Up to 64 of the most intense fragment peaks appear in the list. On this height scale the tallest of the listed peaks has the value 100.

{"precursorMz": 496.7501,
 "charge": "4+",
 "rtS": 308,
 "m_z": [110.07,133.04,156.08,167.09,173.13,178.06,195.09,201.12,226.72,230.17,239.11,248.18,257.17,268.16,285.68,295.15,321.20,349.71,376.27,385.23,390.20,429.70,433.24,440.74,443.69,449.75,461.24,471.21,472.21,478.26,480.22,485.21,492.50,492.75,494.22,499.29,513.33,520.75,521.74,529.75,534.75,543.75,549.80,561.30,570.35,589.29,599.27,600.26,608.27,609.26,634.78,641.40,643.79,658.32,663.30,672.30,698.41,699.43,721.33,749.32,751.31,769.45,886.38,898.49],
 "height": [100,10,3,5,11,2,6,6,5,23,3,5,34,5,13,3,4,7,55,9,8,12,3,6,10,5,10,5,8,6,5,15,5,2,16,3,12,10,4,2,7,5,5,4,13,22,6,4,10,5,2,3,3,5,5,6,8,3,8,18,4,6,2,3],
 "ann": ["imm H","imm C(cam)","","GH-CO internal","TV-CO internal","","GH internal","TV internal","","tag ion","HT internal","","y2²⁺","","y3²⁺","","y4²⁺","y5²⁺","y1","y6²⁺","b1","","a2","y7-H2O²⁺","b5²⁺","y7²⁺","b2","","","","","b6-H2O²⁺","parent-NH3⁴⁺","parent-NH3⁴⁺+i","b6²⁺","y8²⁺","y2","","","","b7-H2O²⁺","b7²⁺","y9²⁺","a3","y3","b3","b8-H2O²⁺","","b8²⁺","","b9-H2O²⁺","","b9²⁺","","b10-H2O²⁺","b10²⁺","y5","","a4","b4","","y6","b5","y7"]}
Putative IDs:
1. [TMT6plex]-C[Carbamidomethyl]AQC[Carbamidomethyl]HTVEAGAGHK[TMT6plex], confident, 99%
Molecular formula: C76[13C]8H136N24[15N]2O25S2 | Bond coverage: 13 of 13 | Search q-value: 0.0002 | Protein: Cytochrome c-1 (CYTC-1, O23138) | Position in protein: 23-36

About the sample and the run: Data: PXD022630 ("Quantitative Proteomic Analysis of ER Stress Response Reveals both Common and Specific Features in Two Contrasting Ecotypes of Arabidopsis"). Sample from Arabidopsis thaliana. Whole 9-day-old seedlings treated 12 h with 5 µg/mL tunicamycin or untreated; urea lysis, TCA precipitation, trypsin digestion, TMT labelling, high-pH reverse-phase fractionation, nanoLC-MS/MS on Q Exactive Plus. Experimental condition: material: whole seedlings. The digest was prepared with trypsin. Fragmentation technique: HCD.